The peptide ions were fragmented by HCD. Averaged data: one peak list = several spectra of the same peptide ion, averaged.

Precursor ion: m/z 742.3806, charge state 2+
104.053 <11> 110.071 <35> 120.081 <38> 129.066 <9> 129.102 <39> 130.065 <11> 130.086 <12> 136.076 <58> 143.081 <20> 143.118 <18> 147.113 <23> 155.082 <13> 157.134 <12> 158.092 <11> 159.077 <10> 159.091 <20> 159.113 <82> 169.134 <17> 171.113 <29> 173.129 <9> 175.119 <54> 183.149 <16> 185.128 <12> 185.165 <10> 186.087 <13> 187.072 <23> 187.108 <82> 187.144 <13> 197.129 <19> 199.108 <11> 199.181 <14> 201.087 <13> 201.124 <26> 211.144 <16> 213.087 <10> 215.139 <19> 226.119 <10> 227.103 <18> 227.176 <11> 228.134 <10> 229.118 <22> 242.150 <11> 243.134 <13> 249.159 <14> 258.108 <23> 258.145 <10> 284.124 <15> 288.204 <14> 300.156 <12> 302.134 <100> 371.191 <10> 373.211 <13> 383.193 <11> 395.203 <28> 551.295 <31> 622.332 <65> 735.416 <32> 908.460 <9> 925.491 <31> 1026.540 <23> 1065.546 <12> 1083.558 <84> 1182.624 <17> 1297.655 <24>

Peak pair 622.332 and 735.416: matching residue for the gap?
Gap: 113.084 | Match: leucine or isoleucine (L/I) | Residue mass: 113.084

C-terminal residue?
R = arginine.

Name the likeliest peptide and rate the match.
SVDVGTW(+3.99)IAGVGYR (99%)

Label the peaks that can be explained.
int AG at 129.066; imm Y at 136.076; int IA-CO at 157.134; y1-NH3 at 158.092; int GT at 159.077; imm W at 159.091; a2 at 159.113; y1 at 175.119; int IA at 185.128; b2 at 187.108; int AGV at 228.134; int IAG at 242.150; int VGT at 258.145; b3-H2O at 284.124; b3 at 302.134; int VDVG at 371.191; b4-H2O at 383.193; y3 at 395.203; y5 at 551.295; y6 at 622.332; y7 at 735.416; y8-NH3 at 908.460; y8 at 925.491; y9 at 1026.540; y10-H2O at 1065.546; y10 at 1083.558; y11 at 1182.624; y12 at 1297.655

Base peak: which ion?
At m/z 302.134 the ion is b3, which denotes the first 3 residues (SVD), charge 1+.

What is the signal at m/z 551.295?
The signal at m/z 551.295 corresponds to y5, namely the last 5 residues (GVGYR), charge 1+.